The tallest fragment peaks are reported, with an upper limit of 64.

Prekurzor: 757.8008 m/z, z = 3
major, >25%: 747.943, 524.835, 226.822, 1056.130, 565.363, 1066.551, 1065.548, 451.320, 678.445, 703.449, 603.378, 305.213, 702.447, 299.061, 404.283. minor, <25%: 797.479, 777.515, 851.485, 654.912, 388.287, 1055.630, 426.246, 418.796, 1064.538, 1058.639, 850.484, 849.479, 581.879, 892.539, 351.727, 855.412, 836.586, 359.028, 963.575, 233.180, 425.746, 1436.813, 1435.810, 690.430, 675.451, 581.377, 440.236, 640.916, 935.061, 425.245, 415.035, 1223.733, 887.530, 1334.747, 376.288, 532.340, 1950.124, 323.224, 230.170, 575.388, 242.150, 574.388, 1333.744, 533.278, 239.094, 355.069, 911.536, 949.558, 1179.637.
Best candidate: (tmtpro)-VK(tmtpro)PDLFADVINK(tmtpro) 0.99
Modifications: a TMTpro tag on the N-terminus, a TMTpro tag on K2 and a TMTpro tag on K12
Intensity explained: 42%
Bonds covered: 10 of 11
Peptide ends: one end was not made by the enzyme
Residues whose order the peaks leave open: P3-D4
Peak identities: 451.320 = y1, 565.363 = y2, 678.445 = y3, 777.515 = y4, 892.539 = y5, 963.575 = y6, 1223.733 = y8, 1435.810 = y10, 404.283 = b1, 836.586 = b2, 418.796 = b2(2+), 524.835 = b4(2+), 581.377 = b5(2+), 654.912 = b6(2+), 690.430 = b7(2+), 747.943 = b8(2+), 797.479 = b9(2+), 376.288 = a1, 305.213 = tag ion, 581.879 = b5(2+)+i, 1436.813 = y10+i

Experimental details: Enzymatic digestion was performed using trypsin. Mass spectrometer: Orbitrap Fusion Lumos.